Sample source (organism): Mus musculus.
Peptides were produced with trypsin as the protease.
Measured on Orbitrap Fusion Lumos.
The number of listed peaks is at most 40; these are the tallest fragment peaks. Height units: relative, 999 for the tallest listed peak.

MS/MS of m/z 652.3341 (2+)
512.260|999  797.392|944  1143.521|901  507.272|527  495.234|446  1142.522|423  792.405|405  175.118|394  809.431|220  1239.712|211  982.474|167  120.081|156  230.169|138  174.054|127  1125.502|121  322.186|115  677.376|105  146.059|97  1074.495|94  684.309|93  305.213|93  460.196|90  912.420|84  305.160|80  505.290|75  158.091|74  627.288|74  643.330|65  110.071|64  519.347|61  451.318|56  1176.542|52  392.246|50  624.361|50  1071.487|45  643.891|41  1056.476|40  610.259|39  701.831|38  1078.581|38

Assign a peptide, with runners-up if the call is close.
[+304.2071]-SDIGDW[+3.9949]FR
ID confidence: good

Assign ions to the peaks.
120.081 is imm F, 158.091 is y1-NH3, 175.118 is y1, 305.160 is y2-NH3, 305.213 is cleaved tag, 322.186 is y2, 392.246 is b1, 495.234 is y3-NH3, 507.272 is b2, 512.260 is y3, 610.259 is y4-NH3, 627.288 is y4, 643.330 is prec-H2O 2+, 677.376 is b4, 684.309 is y5, 792.405 is b5, 797.392 is y6, 912.420 is y7, 982.474 is b6

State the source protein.
Derlin-1 (Derl1, Q99J56), residues 2 to 9.

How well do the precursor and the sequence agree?
The error is +0.6 ppm, given a calculated m/z of 652.3337.

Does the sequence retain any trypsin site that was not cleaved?
Zero missed sites.

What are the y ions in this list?
y1, y2, y3, y4, y5, y6 and y7.